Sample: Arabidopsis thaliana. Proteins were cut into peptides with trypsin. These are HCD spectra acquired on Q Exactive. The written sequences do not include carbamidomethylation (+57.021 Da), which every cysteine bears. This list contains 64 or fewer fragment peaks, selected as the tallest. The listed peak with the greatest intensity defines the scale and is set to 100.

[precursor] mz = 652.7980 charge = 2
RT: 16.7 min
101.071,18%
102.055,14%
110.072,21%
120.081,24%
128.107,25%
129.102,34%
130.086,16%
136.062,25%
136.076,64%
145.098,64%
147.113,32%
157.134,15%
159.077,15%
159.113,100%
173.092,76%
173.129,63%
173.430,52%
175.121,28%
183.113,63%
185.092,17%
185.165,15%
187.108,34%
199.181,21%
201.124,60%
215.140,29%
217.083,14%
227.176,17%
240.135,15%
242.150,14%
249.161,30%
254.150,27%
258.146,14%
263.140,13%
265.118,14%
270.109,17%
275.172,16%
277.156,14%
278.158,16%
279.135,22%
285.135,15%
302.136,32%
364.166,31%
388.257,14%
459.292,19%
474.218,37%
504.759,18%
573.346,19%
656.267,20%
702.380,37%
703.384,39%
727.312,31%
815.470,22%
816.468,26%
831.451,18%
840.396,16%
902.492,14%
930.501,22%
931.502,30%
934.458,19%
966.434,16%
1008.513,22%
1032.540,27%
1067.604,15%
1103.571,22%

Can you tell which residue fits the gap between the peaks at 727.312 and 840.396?
A gap of 113.084 fits leucine or isoleucine (L/I), residue mass 113.084.

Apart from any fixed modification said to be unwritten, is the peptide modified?
No modification to report.

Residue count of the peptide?
The peptide is 11 residues long.

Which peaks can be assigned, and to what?
147.113: y1 +K
364.166: y3 +CG
656.267: y5 +YE
727.312: y6 +A
840.396: y7 +L
173.092: b2 +TA
302.136: b3 +E
129.102: y1-H2O
130.086: y1-NH3
187.108: y2-NH3
145.098: a2
102.055: Imm-E
136.076: Imm-Y

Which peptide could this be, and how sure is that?
- TAEYLAYECGK: 99%

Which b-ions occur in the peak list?
b2 and b3.

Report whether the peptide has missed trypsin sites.
No.

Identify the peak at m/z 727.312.
The annotation at m/z 727.312 is y6, which stands for the last 6 residues (AYECGK), charge 1+.

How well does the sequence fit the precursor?
Since the calculated m/z is 652.7950, the error works out to +4.6 ppm.